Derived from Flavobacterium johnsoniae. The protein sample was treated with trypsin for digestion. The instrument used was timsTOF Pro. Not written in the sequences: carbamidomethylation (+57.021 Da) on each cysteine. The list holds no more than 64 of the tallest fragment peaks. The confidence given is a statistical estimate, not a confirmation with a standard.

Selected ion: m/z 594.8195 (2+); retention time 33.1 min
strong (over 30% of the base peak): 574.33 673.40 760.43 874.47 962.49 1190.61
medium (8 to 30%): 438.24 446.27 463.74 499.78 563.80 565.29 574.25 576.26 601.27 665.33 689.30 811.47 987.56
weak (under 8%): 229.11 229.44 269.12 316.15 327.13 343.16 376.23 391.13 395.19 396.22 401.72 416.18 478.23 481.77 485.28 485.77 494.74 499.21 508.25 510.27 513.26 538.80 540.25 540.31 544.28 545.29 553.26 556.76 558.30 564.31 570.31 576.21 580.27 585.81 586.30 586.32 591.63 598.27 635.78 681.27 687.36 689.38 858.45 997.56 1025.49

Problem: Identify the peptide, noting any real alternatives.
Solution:
  SNLNSVQASLR (99%)

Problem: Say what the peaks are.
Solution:
m/z 446.27: y4
m/z 574.33: y5
m/z 673.40: y6
m/z 760.43: y7
m/z 874.47: y8
m/z 987.56: y9
m/z 485.28: y9-18^2+
m/z 485.77: y9-17^2+
m/z 499.21: b5-17
m/z 585.81: precursor-18^2+
m/z 586.30: precursor-17^2+
m/z 586.32: precursor-18^2+ M+1

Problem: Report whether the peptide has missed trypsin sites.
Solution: No.

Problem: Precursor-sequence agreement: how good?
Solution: From the calculated m/z, 594.8202, an error of -1.2 ppm follows.

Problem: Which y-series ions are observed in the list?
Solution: y4, y5, y6, y7, y8 and y9.

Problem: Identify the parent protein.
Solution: Membrane fusion protein, multidrug efflux system (SAMN05444388_10899, A0A1M5RCP3), residues 151 to 161.